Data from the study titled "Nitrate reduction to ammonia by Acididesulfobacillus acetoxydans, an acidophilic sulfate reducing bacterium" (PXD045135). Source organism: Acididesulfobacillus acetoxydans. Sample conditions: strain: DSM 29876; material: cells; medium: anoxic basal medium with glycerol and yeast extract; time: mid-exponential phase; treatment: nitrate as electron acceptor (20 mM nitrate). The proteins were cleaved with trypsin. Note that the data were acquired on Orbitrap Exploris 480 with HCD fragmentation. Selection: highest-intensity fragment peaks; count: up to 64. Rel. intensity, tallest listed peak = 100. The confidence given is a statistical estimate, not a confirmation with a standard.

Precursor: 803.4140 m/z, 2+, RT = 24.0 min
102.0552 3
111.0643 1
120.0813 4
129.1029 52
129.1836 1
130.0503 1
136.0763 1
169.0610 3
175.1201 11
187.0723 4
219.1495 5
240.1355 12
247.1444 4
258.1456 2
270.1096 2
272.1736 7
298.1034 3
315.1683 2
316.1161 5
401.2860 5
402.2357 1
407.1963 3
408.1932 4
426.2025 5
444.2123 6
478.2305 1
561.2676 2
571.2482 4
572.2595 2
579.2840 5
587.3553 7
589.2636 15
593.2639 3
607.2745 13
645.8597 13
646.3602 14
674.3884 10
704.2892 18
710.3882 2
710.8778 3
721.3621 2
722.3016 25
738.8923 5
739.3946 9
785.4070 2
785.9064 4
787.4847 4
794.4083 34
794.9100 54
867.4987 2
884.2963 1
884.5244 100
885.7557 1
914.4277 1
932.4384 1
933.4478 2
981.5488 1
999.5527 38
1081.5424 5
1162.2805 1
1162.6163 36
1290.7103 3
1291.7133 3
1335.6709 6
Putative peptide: EGEKYDPLSGELIR
Reliability: near certain, 99%
Error: +5.5 ppm | Intensity explained: 79% | Backbone bonds with an ion: 10 of 13 | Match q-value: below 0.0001 | From protein: glycerol-3-phosphate dehydrogenase (DEACI_1301, A0A8S0W2E3) | Protein's organism: Acididesulfobacillus acetoxydans | Precursor neutral mass: 1604.813 Da
Peak identities: [(102.0552, "a1"), (136.0763, "imm Y"), (169.0610, "b2-H2O"), (175.1201, "y1"), (187.0723, "b2"), (240.1355, "int EK-H2O"), (258.1456, "int EK"), (298.1034, "b3-H2O"), (315.1683, "int GEK"), (316.1161, "b3"), (401.2860, "y3"), (407.1963, "int KYD"), (426.2025, "b4-H2O"), (444.2123, "b4"), (478.2305, "int GEKY"), (579.2840, "a5"), (587.3553, "y5"), (589.2636, "b5-H2O"), (607.2745, "b5"), (645.8597, "y11^2"), (646.3602, "y11^2+i"), (674.3884, "y6"), (704.2892, "b6-H2O"), (710.3882, "y12^2"), (722.3016, "b6"), (738.8923, "y13^2"), (739.3946, "y13^2+i"), (794.4083, "p-H2O^2"), (794.9100, "p-H2O^2+i"), (867.4987, "y8-NH3"), (884.5244, "y8"), (914.4277, "b8-H2O"), (932.4384, "b8"), (981.5488, "y9-H2O"), (999.5527, "y9"), (1162.6163, "y10"), (1290.7103, "y11"), (1291.7133, "y11+i")]